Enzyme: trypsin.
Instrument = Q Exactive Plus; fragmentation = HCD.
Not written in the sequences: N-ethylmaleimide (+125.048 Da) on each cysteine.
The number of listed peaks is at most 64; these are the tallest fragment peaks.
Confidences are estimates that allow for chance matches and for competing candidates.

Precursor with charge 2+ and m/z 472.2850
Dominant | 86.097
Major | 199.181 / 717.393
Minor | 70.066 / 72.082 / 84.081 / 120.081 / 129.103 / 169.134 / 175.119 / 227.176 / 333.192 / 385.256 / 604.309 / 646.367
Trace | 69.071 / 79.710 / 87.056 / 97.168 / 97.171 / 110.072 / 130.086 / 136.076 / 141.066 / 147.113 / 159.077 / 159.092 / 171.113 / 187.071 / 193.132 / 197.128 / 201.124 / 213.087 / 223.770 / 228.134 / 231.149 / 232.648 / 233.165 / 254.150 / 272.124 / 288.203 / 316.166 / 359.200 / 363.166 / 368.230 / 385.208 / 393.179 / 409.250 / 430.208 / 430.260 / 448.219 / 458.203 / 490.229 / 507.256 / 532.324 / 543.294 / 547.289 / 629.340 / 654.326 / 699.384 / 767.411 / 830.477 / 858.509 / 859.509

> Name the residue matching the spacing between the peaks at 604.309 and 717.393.
The observed gap, 113.084, agrees with the residue mass of leucine or isoleucine (L/I), 113.084.

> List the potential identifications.
IIIGVDWK
Conf.: 99%

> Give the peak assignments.
y1 147.113
y2 333.192
y3 448.219
y4 547.289
y5 604.309
y6 717.393
y6++ 359.200
y7 830.477
b2 227.176
y1-H2O 129.103
y1-NH3 130.086
y2-NH3 316.166
y3-H2O 430.208
y6-H2O 699.384
a2 199.181
internal IG 171.113
internal GVD 272.124
internal IGVD 385.208
internal GVDW 458.203
immonium V 72.082
immonium K-NH3 84.081
immonium L/I 86.097
immonium W 159.092
Probably co-isolated: KYSQFINFPIR, charge 3, m/z 471.60; its peaks: y1 175.119, y2 288.203, y3 385.256, b4 507.256, y4 532.324, y5 646.367, b5 654.326, b6 767.411